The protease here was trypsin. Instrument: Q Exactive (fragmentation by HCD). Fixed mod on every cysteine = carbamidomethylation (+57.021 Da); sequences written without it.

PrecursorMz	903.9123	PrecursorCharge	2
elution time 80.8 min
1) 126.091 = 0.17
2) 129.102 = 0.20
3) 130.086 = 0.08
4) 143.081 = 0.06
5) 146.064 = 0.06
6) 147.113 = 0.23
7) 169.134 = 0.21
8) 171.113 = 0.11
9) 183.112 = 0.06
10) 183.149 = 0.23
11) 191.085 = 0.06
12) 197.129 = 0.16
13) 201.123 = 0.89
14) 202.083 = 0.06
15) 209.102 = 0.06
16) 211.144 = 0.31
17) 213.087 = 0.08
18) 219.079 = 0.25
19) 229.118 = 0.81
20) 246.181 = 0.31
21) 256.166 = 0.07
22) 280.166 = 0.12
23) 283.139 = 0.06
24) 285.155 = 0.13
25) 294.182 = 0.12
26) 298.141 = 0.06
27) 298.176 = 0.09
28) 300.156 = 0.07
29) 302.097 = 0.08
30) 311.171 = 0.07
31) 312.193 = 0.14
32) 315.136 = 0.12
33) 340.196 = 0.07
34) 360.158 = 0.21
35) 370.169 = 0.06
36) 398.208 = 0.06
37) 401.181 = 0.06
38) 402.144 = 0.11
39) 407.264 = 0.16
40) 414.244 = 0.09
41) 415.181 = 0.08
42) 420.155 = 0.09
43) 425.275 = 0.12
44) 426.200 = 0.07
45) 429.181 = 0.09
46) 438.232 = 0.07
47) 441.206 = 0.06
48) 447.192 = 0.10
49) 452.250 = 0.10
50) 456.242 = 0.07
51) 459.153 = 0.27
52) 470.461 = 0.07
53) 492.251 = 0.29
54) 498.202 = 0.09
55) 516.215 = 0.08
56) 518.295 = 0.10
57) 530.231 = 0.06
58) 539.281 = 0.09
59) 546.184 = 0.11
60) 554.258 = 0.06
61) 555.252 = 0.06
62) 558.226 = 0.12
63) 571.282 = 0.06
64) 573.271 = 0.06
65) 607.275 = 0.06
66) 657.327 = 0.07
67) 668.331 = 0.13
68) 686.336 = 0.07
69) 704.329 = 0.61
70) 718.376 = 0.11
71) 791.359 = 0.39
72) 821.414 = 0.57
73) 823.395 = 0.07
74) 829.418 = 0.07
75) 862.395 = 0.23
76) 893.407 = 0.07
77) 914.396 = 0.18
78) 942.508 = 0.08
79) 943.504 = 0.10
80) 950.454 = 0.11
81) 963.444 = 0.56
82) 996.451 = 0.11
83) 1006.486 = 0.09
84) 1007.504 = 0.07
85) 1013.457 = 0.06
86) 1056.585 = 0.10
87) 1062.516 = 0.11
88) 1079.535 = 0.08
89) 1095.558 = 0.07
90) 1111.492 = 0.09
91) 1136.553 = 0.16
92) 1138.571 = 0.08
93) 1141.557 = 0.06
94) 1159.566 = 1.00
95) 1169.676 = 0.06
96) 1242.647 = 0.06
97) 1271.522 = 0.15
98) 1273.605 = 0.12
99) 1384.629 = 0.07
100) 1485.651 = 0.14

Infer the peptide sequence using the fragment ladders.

Precursor (2+) at m/z 903.9123: neutral mass 1805.810 Da.

y ions: C-terminus first, starting mass water plus a proton (19.018):
y1 147.113: +128.095 = K
y2 246.181: +99.068 = V
y4 492.251: +246.070 = a gap consistent with D + M
y5 607.275: +115.024 = D
y6 704.329: +97.054 = P
y7 791.359: +87.030 = S
y8 862.395: +71.036 = A
y9 963.444: +101.049 = T
y10 1062.516: +99.072 = V
y11 1159.566: +97.050 = P
y12 1273.605: +114.039 = N
Subtract the last y ion from the whole peptide (MH+): 533.21 = a gap that this step does not resolve

b series, N-terminal residue first, counted from a proton (1.007):
b2 229.118: +228.111 = a gap consistent with D + L/I, or E + V, or M + P
b3 360.158: +131.040 = M
b4 447.192: +87.034 = S

b 447.192 plus y 1273.605 differs from the neutral mass plus two protons by 87.03 = S

These singly charged ions give only part of the sequence: {228.111}MSSNPVTASPD{246.070}VK.

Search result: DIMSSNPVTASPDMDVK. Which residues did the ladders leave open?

- DI: calculated 228.111, observed 228.111
- MD: calculated 246.067, observed 246.070
Peptide mass: 1805.818 Da (calculated).

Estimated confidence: 0.99
Assigned peaks: 129.102 = y1-H2O; 130.086 = y1-NH3; 147.113 = y1; 169.134 = int PV-CO; 191.085 = int MS-CO; 197.129 = int PV; 201.123 = a2; 202.083 = int SN; 213.087 = int PD; 219.079 = int MS; 229.118 = b2; 246.181 = y2; 280.166 = int PVT-H2O; 298.176 = int PVT; 311.171 = int NPV; 360.158 = b3; 420.155 = int MSSN; 429.181 = b4-H2O; 447.192 = b4; 456.242 = int PVTAS; 459.153 = int PDMD; 492.251 = y4; 516.215 = b5-H2O; 558.226 = int PDMDV; 571.282 = y11-H2O²⁺; 607.275 = y5; 704.329 = y6; 791.359 = y7; 862.395 = y8; 963.444 = y9; 1062.516 = y10; 1141.557 = y11-H2O; 1159.566 = y11; 1273.605 = y12